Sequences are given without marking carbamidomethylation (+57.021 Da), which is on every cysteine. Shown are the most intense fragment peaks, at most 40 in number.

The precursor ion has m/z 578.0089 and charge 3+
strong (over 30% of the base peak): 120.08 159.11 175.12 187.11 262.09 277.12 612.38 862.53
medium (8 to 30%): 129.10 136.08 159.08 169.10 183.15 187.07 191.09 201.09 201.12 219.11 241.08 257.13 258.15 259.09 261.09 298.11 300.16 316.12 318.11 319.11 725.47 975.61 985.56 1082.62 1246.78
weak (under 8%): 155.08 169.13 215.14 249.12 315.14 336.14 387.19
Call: SVAEVSALLHIPLGVAR
Match probability: 99%
Modifications: none; Calculated mass: 1731.0043 Da; Mass error: +0.3 ppm; Source protein: DUF742 domain-containing protein (SRIMR7_11485, A0ABY3YXI5); Position in protein: 78-94; Species: Streptomyces rimosus; Order not shown by the fragments: S1-V2, S6-L8, P12-A16
Peak annotations: 175.12 y1 | 612.38 y6 | 725.47 y7 | 862.53 y8 | 975.61 y9 | 1246.78 y12 | 187.11 b2 | 258.15 b3 | 387.19 b4 | 169.10 b2-H2O | 159.11 a2 | 159.08 int SA | 201.09 int AE | 300.16 int VAE

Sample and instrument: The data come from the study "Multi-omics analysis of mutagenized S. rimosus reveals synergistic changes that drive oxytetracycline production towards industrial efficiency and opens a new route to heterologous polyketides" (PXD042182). Sample: Streptomyces rimosus subsp. rimosus. Sample details: material: cells. The digesting enzyme was trypsin. MS instrument: Q Exactive HF. Fragments with a clear isotope pattern were recalculated as singly charged ions.